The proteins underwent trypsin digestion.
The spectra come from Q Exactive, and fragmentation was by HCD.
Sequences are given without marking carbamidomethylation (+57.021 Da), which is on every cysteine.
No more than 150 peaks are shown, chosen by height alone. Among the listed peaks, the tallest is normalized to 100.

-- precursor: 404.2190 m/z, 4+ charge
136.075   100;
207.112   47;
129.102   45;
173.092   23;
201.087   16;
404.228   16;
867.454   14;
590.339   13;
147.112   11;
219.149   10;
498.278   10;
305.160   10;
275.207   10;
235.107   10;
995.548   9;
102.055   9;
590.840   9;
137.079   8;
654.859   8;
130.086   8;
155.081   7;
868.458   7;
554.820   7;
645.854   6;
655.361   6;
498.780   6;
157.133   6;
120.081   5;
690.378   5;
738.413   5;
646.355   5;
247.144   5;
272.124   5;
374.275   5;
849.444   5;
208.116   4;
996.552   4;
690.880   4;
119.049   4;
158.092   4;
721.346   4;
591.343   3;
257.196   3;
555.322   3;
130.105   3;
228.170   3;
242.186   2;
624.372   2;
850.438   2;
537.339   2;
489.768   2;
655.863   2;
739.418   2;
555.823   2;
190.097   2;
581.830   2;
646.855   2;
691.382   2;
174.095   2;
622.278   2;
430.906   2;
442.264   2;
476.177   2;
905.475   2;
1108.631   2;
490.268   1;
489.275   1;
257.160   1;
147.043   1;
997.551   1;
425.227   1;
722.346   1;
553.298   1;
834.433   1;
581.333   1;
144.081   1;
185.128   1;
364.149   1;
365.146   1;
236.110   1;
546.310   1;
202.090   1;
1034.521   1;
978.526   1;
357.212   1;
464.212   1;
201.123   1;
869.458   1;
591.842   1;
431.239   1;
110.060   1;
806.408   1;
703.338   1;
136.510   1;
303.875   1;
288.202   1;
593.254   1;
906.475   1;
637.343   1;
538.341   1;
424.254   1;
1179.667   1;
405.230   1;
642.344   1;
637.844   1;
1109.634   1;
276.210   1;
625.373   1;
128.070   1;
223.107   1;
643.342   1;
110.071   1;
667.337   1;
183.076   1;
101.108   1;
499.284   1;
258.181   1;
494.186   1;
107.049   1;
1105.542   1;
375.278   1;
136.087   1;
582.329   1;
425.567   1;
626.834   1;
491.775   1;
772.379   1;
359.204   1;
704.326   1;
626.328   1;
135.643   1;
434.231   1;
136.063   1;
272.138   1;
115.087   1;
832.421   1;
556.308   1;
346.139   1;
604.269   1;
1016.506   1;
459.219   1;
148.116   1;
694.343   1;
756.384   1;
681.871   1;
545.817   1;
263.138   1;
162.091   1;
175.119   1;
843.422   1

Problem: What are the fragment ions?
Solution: 147.112 [y1 +K] | 275.207 [y2 +K] | 374.275 [y3 +V] | 537.339 [y4 +Y] | 624.372 [y5 +S] | 738.413 [y6 +N] | 867.454 [y7 +E] | 434.231 [y7 2+] | 995.548 [y8 +K] | 498.278 [y8 2+] | 1108.631 [y9 +L] | 554.820 [y9 2+] | 1179.667 [y10 +A] | 590.339 [y10 2+] | 654.859 [y11 2+ +E] | 690.378 [y12 2+ +A] | 235.107 [b2 +AY] | 129.102 [y1-H2O] | 130.086 [y1-NH3] | 257.196 [y2-H2O] | 258.181 [y2-NH3] | 849.444 [y7-H2O] | 425.227 [y7-H2O 2+] | 978.526 [y8-NH3] | 489.275 [y8-H2O 2+] | 489.768 [y8-NH3 2+] | 545.817 [y9-H2O 2+] | 546.310 [y9-NH3 2+] | 581.333 [y10-H2O 2+] | 581.830 [y10-NH3 2+] | 645.854 [y11-H2O 2+] | 681.871 [y12-NH3 2+] | 207.112 [a2] | 157.133 [internal-AL-CO] | 173.092 [internal-AE-CO] | 183.076 [internal-AE-H2O] | 185.128 [internal-AL] | 201.087 [internal-AE] | 228.170 [internal-VK] | 242.186 [internal-LK] | 263.138 [internal-YV] | 272.124 [internal-AEA] | 346.139 [internal-YAE-H2O] | 364.149 [internal-YAE] | 365.146 [internal-NSY] | 442.264 [internal-EALK] | 459.219 [internal-KENS] | 464.212 [internal-NSYV] | 494.186 [internal-ENSY] | 101.108 [immonium K] | 102.055 [immonium E] | 136.075 [immonium Y] | 130.105 [y1-H2O iso1] | 137.079 [immonium Y iso1] | 148.116 [y1 iso1] | 174.095 [internal-AE-CO iso1] | 202.090 [internal-AE iso1] | 208.116 [a2 iso1] | 236.110 [b2 iso1] | 276.210 [y2 iso1] | 375.278 [y3 iso1] | 490.268 [y8-NH3 2+ iso1] | 498.780 [y8 2+ iso1] | 499.284 [y8 2+ iso2] | 538.341 [y4 iso1] | 555.322 [y9 2+ iso1] | 555.823 [y9 2+ iso2] | 582.329 [y10-NH3 2+ iso1] | 590.840 [y10 2+ iso1] | 591.343 [y10 2+ iso2] | 591.842 [y10 2+ iso3] | 625.373 [y5 iso1] | 646.355 [y11-H2O 2+ iso1] | 646.855 [y11-H2O 2+ iso2] | 655.361 [y11 2+ iso1] | 655.863 [y11 2+ iso2] | 690.880 [y12 2+ iso1] | 691.382 [y12 2+ iso2] | 739.418 [y6 iso1] | 868.458 [y7 iso1] | 869.458 [y7 iso2] | 996.552 [y8 iso1] | 997.551 [y8 iso2] | 1109.634 [y9 iso1]

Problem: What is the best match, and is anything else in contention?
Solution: AYAEALKENSYVKK
Reliability: confident, 99%

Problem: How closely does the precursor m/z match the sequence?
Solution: Calculated m/z 404.2188 implies an error of +0.5 ppm.